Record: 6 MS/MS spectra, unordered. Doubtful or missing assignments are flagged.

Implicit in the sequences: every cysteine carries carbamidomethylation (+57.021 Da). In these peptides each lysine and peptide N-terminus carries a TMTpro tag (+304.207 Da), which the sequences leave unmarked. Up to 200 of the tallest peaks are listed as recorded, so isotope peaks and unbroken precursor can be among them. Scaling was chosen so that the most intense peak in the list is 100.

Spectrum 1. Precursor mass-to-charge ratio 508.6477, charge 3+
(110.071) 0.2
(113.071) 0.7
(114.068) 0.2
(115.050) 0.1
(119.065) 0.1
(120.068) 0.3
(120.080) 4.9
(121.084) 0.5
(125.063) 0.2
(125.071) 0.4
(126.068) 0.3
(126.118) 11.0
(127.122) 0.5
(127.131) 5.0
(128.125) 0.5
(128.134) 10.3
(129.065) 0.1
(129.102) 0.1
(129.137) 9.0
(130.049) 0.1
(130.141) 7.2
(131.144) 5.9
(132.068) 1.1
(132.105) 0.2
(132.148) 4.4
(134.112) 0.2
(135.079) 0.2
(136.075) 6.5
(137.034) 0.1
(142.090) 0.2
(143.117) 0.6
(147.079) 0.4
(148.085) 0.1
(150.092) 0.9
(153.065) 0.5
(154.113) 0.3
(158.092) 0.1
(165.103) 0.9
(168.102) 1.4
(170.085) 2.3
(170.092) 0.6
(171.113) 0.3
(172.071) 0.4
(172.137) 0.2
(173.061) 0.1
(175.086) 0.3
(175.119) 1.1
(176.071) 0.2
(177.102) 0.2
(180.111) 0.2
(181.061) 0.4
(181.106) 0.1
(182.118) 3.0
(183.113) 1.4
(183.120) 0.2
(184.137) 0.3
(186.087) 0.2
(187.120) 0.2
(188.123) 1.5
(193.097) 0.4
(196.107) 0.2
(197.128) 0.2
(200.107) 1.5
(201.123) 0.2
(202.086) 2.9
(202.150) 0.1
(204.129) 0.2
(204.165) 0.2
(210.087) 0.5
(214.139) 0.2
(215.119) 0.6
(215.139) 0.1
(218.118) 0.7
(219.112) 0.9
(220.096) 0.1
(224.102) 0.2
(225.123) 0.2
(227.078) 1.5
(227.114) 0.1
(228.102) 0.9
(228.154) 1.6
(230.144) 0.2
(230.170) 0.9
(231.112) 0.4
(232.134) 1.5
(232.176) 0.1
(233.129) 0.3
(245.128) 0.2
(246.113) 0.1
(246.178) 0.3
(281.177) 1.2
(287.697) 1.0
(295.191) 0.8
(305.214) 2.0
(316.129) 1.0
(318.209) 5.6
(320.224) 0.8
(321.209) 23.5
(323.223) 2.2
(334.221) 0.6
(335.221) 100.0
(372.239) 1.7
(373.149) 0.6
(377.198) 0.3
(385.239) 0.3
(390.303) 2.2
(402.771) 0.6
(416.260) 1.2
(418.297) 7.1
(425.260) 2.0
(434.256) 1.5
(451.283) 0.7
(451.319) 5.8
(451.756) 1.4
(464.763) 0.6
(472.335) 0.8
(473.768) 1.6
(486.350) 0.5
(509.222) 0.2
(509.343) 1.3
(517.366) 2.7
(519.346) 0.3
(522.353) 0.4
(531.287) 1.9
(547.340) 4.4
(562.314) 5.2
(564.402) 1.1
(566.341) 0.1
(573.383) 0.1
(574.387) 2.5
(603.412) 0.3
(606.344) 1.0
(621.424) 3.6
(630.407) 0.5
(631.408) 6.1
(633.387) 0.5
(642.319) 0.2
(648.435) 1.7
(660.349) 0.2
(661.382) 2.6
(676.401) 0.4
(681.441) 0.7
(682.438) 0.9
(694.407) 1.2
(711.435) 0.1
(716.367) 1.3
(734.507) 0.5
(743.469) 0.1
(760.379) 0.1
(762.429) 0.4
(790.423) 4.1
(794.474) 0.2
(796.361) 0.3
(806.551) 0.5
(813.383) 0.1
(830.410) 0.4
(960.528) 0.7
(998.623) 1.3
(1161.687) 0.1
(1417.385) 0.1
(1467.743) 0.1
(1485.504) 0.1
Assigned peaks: 451.319 (y1 +K); 564.402 (y2 +I); 621.424 (y3 +G); 734.507 (y4 +I); 434.256 (b1 +E); 562.314 (b2 +Q); 661.382 (b3 +V); 790.423 (b4 +E); 960.528 (b6 +IG); 603.412 (y3-H2O); 633.387 (a3); 762.429 (a4); 305.214 (tag ion); 126.118 (reporter ion); 127.122 (reporter ion); 127.131 (reporter ion); 128.125 (reporter ion); 128.134 (reporter ion); 129.137 (reporter ion); 130.141 (reporter ion); 131.144 (reporter ion); 132.148 (reporter ion)
Proposed peptide: EQVEIGIK 0.90
PTMs: only the fixed ones
Backbone bonds with an ion: 7 of 7
Residues whose order the peaks leave open: none

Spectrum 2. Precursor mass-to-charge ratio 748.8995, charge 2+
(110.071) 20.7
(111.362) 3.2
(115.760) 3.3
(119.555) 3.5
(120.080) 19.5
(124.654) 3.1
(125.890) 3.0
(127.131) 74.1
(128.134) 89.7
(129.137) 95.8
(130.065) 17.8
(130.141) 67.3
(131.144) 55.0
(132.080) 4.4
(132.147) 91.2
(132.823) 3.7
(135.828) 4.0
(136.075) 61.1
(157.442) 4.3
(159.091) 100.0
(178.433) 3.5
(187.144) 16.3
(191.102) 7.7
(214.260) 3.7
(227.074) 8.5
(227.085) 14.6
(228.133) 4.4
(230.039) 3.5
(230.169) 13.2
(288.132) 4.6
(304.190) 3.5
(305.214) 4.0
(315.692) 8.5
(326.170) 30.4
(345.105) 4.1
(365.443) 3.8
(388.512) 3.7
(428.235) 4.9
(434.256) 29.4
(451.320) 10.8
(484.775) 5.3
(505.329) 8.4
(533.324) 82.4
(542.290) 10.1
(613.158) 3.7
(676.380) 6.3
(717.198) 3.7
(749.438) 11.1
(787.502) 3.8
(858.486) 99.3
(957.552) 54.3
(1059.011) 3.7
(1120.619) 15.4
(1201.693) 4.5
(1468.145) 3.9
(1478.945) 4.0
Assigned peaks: 191.102 (y2 +TA); 434.256 (b1 +E); 533.324 (b2 +V); 858.486 (b5 +PLD); 957.552 (b6 +V); 1120.619 (b7 +Y); 505.329 (a2); 288.132 (internal WT); 326.170 (internal PLD); 136.075 (Y immonium); 159.091 (W immonium); 305.214 (tag ion); 127.131 (reporter ion); 128.134 (reporter ion); 129.137 (reporter ion); 130.141 (reporter ion); 131.144 (reporter ion); 132.147 (reporter ion)
Proposed peptide: EVPLDVYWTA 0.75

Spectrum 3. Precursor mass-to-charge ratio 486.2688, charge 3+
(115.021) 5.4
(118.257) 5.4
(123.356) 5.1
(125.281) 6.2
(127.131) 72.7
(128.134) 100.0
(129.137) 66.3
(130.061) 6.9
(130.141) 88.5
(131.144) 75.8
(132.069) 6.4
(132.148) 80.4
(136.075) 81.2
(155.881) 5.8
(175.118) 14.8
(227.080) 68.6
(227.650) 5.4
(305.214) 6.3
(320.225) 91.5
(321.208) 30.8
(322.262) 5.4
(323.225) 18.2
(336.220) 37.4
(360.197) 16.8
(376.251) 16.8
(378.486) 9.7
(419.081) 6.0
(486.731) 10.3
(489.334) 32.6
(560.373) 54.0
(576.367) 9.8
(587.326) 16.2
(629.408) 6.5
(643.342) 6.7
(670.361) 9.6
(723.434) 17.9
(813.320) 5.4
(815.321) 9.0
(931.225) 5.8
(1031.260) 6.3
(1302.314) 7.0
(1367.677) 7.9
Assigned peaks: 175.118 (y1 +R); 360.197 (y3 +GQ); 587.326 (y5 +NL); 376.251 (b1 +A); 489.334 (b2 +L); 560.373 (b3 +A); 723.434 (b4 +Y); 670.361 (y6-CH4SO); 136.075 (Y immonium); 305.214 (tag ion); 127.131 (reporter ion); 128.134 (reporter ion); 129.137 (reporter ion); 130.141 (reporter ion); 131.144 (reporter ion); 132.148 (reporter ion)
Proposed peptide: ALAYM[Oxidation]NLGQR 0.95
PTMs: oxidation on M5
Backbone bonds with an ion: 7 of 9
Residues whose order the peaks leave open: N6-L7, G8-Q9

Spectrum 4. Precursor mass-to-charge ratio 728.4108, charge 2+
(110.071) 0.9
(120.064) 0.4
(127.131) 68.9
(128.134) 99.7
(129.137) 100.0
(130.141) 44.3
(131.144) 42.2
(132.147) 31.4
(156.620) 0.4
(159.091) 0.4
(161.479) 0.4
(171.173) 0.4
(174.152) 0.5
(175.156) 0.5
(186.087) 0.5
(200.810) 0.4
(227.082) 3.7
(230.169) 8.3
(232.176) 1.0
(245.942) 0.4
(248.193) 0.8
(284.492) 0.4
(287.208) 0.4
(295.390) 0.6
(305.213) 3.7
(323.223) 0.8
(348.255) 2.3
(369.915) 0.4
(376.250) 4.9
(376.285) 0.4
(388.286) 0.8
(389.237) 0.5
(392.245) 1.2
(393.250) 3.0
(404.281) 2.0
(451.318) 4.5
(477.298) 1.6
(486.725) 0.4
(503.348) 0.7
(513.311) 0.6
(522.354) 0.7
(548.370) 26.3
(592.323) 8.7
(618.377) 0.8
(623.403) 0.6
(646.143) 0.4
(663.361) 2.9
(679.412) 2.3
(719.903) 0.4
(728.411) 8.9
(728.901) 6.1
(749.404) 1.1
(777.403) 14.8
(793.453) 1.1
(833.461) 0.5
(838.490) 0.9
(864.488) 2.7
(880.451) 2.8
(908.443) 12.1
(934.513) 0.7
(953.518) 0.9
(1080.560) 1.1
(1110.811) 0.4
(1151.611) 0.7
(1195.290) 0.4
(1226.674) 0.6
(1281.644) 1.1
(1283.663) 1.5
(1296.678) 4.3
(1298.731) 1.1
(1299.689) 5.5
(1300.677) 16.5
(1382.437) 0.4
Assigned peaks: 451.318 (y1 +K); 548.370 (y2 +P); 679.412 (y3 +M); 793.453 (y4 +N); 864.488 (y5 +A); 1080.560 (y7 +TD); 376.250 (b1 +A); 477.298 (b2 +T); 592.323 (b3 +D); 663.361 (b4 +A); 777.403 (b5 +N); 908.443 (b6 +M); 348.255 (a1); 749.404 (a5); 880.451 (a6); 728.411 (precursor^2); 186.087 (internal AN); 305.213 (tag ion); 127.131 (reporter ion); 128.134 (reporter ion); 129.137 (reporter ion); 130.141 (reporter ion); 131.144 (reporter ion); 132.147 (reporter ion)
Proposed peptide: ATDANMPK 0.98
PTMs: only the fixed ones
Backbone bonds with an ion: 7 of 7
Residues whose order the peaks leave open: none

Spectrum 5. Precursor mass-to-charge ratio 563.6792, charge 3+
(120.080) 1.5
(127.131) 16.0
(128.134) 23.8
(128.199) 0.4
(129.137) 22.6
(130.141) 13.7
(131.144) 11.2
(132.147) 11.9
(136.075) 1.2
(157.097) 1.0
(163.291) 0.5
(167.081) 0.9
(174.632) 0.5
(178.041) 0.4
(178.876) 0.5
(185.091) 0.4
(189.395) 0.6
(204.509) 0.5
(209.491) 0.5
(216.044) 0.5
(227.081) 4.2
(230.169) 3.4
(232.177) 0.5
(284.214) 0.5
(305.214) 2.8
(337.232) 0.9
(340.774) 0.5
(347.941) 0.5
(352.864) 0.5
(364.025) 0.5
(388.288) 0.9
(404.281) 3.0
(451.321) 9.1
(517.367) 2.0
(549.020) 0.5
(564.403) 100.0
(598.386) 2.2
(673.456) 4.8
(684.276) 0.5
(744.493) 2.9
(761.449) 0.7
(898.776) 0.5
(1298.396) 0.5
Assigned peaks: 451.321 (y1 +K); 598.386 (y2 +F); 761.449 (y3 +Y); 404.281 (b1 +V); 517.367 (b2 +I); 673.456 (b4 +VG); 744.493 (b5 +A); 157.097 (internal VG); 167.081 (internal PS-H2O); 185.091 (internal PS); 120.080 (F immonium); 136.075 (Y immonium); 305.214 (tag ion); 127.131 (reporter ion); 128.134 (reporter ion); 129.137 (reporter ion); 130.141 (reporter ion); 131.144 (reporter ion); 132.147 (reporter ion)
Proposed peptide: VIVGAPSYFK 0.98
PTMs: only the fixed ones
Backbone bonds with an ion: 7 of 9
Residues whose order the peaks leave open: V3-G4, P6-S7

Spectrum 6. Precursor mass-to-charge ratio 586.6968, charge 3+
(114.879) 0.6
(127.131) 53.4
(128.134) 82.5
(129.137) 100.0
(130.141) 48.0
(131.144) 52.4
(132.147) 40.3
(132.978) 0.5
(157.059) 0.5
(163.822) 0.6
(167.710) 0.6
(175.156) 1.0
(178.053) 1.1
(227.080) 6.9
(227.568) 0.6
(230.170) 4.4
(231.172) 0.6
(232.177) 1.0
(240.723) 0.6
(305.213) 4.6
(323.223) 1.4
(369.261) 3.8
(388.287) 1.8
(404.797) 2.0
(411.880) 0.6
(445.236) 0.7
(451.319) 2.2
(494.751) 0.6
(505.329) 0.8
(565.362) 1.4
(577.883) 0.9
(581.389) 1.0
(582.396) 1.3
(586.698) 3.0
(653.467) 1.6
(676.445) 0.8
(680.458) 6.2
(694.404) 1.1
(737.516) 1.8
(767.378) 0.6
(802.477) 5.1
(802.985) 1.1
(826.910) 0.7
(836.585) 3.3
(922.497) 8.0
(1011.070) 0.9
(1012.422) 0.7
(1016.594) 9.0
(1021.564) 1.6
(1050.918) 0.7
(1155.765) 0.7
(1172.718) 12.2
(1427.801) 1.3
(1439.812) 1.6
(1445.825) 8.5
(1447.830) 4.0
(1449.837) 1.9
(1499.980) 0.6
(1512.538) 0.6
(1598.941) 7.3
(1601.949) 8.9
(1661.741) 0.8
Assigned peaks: 451.319 (y1 +K); 565.362 (y2 +N); 694.404 (y3 +E); 922.497 (y5 +PM); 1021.564 (y6 +V); 737.516 (b1 +K); 369.261 (b1^2); 836.585 (b2 +V); 586.698 (precursor^3); 305.213 (tag ion); 127.131 (reporter ion); 128.134 (reporter ion); 129.137 (reporter ion); 130.141 (reporter ion); 131.144 (reporter ion); 132.147 (reporter ion)
Proposed peptide: KVPMENK 0.80

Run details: Enzymatic digestion was performed using trypsin. Analysis was carried out on Orbitrap Exploris 480. Where isotope peaks gave a fragment's charge, it was converted to its singly charged m/z.